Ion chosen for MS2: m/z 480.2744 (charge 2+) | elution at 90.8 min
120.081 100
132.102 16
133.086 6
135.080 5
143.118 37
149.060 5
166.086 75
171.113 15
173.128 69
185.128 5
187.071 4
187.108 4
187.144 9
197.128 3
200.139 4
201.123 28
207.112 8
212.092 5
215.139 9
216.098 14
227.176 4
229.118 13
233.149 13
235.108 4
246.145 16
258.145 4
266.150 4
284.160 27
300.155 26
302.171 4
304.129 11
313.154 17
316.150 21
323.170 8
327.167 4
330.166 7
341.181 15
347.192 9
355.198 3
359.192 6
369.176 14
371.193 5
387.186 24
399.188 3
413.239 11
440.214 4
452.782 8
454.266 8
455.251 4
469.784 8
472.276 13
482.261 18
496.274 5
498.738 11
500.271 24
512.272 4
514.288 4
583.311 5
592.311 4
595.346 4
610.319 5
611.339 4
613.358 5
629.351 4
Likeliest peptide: SLDALITNI
Conf.: 99%
Alternatives: none
Modified residues: none
Chemical formula: C42H74N10O15
Calculated monoisotopic mass: 958.5335 Da
Precursor error: +0.8 ppm
Matched intensity: 39%
Explained peaks: y1 (132.10) | a2 (173.13) | b2 (201.12) | y2-NH3 (229.12) | y2 (246.15) | int. LDA (300.16) | b3 (316.15) | y3-NH3 (330.17) | y3 (347.19) | a4 (359.19) | b4-H2O (369.18) | b4 (387.19) | int. LDAL (413.24) | a5 (472.28) | b5-H2O (482.26) | b5 (500.27) | b6-H2O (595.35) | b6 (613.36)

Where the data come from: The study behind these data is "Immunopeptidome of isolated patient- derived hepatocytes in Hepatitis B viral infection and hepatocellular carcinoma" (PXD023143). The sample was prepared from Homo sapiens. Conditions of this sample: extract: HLA-I bound peptides (immunoprecipitation). Enzyme field: none; sample not digested. The fragmentation method was HCD, and the measurements were made on Orbitrap Fusion Lumos.